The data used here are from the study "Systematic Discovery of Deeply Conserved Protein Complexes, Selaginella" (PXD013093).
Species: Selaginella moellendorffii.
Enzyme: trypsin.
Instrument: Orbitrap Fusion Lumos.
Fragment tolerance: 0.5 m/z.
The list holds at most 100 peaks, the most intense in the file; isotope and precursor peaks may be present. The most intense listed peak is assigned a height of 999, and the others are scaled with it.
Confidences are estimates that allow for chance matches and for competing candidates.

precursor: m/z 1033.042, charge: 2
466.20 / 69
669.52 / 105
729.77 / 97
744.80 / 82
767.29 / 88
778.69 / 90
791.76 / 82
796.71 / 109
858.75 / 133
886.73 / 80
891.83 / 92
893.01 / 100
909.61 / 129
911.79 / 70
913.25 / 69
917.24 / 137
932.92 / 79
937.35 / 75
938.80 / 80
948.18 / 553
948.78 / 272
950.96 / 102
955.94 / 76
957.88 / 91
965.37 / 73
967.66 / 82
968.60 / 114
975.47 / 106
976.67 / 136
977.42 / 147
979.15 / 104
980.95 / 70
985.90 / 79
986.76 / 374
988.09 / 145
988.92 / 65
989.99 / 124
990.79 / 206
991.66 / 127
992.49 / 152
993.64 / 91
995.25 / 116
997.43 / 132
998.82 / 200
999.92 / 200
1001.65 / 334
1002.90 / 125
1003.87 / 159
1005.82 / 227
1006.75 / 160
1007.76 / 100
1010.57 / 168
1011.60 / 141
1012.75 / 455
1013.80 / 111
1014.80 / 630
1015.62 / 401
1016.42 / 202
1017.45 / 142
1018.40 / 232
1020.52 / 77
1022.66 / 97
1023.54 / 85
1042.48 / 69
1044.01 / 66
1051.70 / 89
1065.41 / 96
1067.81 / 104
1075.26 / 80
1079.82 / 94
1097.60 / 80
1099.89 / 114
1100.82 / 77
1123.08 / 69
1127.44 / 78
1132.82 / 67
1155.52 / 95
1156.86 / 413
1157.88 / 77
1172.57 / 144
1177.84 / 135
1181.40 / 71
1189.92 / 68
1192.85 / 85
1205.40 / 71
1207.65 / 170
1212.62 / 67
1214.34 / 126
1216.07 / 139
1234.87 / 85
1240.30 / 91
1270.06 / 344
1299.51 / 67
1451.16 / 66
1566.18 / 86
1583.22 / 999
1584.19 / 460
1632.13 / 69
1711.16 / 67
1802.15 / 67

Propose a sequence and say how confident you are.
- IGPSQPSELGIQENAQGLAR - 99%

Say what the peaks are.
y7+ 729.77; y8+ 858.75; y9+ 986.76; y10+ 1099.89; y11+ 1156.86; y12+ 1270.06; y15+ 1583.22; y16+ 1711.16; y18++ 948.18; y19++ 976.67; b8+ 796.71; b9+ 909.61; b11+ 1079.82; b12+ 1207.65; b14+ 1451.16; y9-H2O+ 968.60; b8-H2O+ 778.69; b12-H2O+ 1189.92; b16-H2O+ 1632.13; b18-H2O+ 1802.15; y10+ isotope 1100.82; y11+ isotope 1157.88; y15+ isotope 1584.19

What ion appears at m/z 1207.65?
That peak, m/z 1207.65, is b12+: the first 12 residues (IGPSQPSELGIQ), charge 1+.

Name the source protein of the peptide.
Fructose-bisphosphate aldolase (SELMODRAFT_176914, D8S4U1), residues 149 to 168; the same sequence is also encoded elsewhere (other genes: 1).